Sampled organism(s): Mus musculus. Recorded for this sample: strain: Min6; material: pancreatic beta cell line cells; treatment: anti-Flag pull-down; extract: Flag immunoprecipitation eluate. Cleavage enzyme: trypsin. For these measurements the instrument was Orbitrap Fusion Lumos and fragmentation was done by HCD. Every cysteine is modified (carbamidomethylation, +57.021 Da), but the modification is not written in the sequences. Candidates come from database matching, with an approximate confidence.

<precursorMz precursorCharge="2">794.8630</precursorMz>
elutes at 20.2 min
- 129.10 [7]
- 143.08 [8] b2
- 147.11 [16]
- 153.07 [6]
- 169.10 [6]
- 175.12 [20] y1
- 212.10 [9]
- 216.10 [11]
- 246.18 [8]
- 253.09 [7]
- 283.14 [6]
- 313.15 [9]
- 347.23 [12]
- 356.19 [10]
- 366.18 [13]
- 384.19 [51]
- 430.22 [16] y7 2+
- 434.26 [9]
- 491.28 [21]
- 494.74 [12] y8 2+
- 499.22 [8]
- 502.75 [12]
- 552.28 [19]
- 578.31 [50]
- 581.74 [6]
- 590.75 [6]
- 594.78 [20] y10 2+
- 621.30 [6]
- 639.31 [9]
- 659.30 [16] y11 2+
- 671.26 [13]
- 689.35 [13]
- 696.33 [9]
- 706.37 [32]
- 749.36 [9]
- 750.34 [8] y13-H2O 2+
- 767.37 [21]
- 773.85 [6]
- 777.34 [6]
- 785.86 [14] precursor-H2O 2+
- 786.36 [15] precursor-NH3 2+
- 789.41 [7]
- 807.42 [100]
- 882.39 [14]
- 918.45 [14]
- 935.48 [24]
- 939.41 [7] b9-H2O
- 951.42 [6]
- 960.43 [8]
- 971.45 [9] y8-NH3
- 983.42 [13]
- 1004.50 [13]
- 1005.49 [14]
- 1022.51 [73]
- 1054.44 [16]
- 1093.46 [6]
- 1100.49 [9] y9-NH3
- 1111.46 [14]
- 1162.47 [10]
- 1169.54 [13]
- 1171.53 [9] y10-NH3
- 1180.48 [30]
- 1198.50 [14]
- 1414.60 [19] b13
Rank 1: AAEEAEEAREQAER
Reliability: 0.90
Mods: none
Precursor mass error: -0.7 ppm
Matched intensity: 18%
Backbone bonds with an ion: 6 of 13
From protein: Plectin (Plec, Q9QXS1)
Residues: 2234-2247
Observed mass: 1587.711 Da
Order taken from the database: A5-E6, A8-E13